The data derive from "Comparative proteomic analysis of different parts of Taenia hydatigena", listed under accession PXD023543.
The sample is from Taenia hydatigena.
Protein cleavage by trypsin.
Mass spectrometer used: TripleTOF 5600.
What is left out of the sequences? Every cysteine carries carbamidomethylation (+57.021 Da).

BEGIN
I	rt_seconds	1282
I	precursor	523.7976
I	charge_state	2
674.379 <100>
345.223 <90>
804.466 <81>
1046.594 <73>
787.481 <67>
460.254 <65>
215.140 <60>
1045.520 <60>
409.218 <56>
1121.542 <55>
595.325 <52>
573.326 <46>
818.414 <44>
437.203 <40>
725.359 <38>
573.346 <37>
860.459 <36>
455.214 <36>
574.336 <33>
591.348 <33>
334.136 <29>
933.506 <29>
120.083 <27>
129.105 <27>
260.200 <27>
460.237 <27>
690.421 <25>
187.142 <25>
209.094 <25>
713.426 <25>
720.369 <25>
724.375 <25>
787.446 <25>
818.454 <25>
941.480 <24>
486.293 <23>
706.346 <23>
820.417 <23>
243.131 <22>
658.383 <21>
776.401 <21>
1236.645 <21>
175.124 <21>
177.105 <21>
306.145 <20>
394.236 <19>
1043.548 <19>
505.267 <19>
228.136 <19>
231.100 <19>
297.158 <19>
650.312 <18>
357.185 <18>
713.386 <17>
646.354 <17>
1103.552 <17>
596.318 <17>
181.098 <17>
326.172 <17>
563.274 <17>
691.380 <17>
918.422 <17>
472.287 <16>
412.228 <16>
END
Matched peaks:
y2: 260.20
y5: 591.35
y6: 690.42
y7: 804.47
y8: 933.51
b2: 243.13
y5-H2O: 573.35
y5-NH3: 574.34
y7-NH3: 787.45
a2: 215.14
precursor: 1046.59
Assignment: LENVTMVLK (98%)
Mods: none; Theoretical neutral mass: 1045.5842 Da; Mass error: -3.4 ppm; Matched intensity: 22%; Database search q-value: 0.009